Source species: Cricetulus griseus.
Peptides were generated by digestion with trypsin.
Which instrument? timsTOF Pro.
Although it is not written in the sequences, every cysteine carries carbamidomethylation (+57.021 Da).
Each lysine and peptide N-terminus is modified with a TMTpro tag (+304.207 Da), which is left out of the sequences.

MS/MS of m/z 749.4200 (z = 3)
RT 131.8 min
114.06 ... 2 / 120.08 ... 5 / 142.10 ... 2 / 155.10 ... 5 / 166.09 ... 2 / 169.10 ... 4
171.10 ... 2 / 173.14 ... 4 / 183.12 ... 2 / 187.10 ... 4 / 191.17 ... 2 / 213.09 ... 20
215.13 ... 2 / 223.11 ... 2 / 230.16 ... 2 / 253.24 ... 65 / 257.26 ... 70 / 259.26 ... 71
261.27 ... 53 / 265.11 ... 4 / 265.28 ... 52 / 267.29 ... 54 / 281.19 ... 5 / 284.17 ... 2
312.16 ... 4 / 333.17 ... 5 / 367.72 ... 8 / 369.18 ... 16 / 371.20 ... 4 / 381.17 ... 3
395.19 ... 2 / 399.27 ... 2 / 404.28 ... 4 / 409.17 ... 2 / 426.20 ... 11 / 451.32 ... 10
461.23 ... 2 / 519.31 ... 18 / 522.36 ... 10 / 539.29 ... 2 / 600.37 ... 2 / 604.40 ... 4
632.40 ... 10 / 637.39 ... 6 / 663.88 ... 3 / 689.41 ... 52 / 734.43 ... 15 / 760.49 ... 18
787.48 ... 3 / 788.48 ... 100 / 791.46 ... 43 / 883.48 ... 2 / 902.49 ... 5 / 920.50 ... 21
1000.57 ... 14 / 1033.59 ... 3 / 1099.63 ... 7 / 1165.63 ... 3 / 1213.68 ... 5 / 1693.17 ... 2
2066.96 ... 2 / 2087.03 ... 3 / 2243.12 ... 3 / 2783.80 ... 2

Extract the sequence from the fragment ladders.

Precursor: m/z 749.4200; charge: 3+; neutral mass: 2245.238 Da.

With water plus a proton (19.018) as the starting point, the y ladder from the C-terminus reads:
y1 451.32: +432.30 = K(+304.21)
y2 522.36: +71.04 = A
y3 637.39: +115.03 = D
y4 734.43: +97.04 = P
y5 791.46: +57.03 = G
y6 920.50: +129.04 = E
y7 1033.59: +113.09 = L/I
Between the last y ion and the whole peptide (MH+): 1212.66 = an unassigned stretch

b series, N-terminal residue first, counted from a proton (1.007):
b1 404.28: +403.27 = V with the terminal +304.21
b2 519.31: +115.03 = D
b3 632.40: +113.09 = L/I
b4 689.41: +57.01 = G
b5 788.48: +99.07 = V
b7 1000.57: +212.09 = possibly D + P
b8 1099.63: +99.06 = V
b9 1213.68: +114.05 = N

From these steps alone: VDLGV<212.09>VNLEGPDAK. I and L are not distinguished.

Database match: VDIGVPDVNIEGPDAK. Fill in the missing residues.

212.09 Da is PD, whose residues add up to 212.080.
Calculated mass 2245.245 Da; observed 2245.238 Da.

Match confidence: very high, 99%
Labelled peaks: 788.48: b(5), 689.41: b(4), 791.46: y(5), 920.50: y(6), 519.31: b(2), 760.49: a(5), 369.18: internal GVPD, 734.43: y(4), 1000.57: b(7), 426.20: internal PDVN, 451.32: y(1), 522.36: y(2), 632.40: b(3), 367.72: y(4)²⁺, 1099.63: b(8), 637.39: y(3), 1213.68: b(9), 902.49: y(6)-H2O, 404.28: b(1), 604.40: a(3), 312.16: internal VPD, 1033.59: y(7)